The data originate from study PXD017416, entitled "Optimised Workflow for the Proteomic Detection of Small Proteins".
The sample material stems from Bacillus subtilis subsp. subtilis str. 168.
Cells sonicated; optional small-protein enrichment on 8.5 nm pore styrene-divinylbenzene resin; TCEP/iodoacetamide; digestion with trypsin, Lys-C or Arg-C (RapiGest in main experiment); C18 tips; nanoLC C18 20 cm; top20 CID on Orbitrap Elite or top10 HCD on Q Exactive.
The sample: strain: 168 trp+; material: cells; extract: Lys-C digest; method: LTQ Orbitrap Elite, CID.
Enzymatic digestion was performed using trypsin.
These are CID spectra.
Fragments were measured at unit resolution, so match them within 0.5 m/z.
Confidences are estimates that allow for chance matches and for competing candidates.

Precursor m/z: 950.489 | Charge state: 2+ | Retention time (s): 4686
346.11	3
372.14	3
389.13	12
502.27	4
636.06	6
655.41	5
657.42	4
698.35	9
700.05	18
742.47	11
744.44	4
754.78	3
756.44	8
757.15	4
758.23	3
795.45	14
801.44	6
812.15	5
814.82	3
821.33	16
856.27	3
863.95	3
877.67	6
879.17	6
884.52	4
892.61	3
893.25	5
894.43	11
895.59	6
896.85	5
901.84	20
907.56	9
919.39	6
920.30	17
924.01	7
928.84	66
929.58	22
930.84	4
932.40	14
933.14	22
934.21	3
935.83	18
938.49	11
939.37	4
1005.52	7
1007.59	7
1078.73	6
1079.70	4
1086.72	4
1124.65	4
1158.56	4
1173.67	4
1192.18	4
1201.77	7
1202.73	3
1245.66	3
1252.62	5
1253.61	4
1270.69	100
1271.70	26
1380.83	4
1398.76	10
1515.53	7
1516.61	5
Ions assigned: {"y(6)": 655.41, "y(7) +S": 742.47, "y(11)": 1086.72, "y(12) +S": 1173.67, "y(13) +P": 1270.69, "y(14) +K": 1398.76, "y(14)^2+": 700.05, "y(15)^2+ +I": 756.44, "b(3) +(+43.01)-TDE": 389.13, "b(4) +I": 502.27, "b(11)": 1158.56, "b(12) +S": 1245.66, "y(13)-H2O": 1252.62, "y(14)-H2O": 1380.83, "b(3)-NH3": 372.14, "y(16)^2+ or b(16)^2+": 821.33, "y(13) 13C": 1271.70}
Possible peptides:
* (+43.01)-TDEIKPSGTGESPLANIK - 85%
PTMs: carbamylation on the N-terminus | Molecular formula: C80H134N22O31 | Calculated mass: 1898.9585 Da | Matched intensity: 37% | Source protein: Leucine--tRNA ligase (leuS, P36430) | Residues whose order the peaks leave open: T1-E3, G8-E11, P13-K18